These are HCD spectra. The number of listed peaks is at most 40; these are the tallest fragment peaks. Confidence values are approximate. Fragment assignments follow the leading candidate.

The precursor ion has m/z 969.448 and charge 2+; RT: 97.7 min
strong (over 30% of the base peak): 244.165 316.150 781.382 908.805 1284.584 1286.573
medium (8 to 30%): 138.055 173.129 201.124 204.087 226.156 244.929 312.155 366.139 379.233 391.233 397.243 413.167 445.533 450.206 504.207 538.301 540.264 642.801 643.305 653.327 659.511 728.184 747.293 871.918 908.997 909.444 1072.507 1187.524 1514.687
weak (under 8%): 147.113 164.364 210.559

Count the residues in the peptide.
The peptide has 16 residues.

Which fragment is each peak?
y(1) = 147.113; y(2) = 244.165; y(3) = 391.233; y(4) = 538.301; y(5) = 653.327; y(6) = 781.382; y(7) = 909.444; y(8) = 1072.507; y(9) = 1187.524; y(10) = 1284.584; y(10)(2+) = 642.801; b(3) = 312.155; b(5) = 540.264; y(2)-H2O = 226.156; internal IS-CO = 173.129; internal IS = 201.124; internal SLD = 316.150; internal PDYQ = 504.207; internal PDYQQD = 747.293; y(10)(2+) M+1 = 643.305

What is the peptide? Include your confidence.
1) [Gln->pyro-Glu]-QISLDNPDYQQDFFPK 99%

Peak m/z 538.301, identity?
For m/z 538.301, the assignment is y(4): the last 4 residues (FFPK), charge 1+.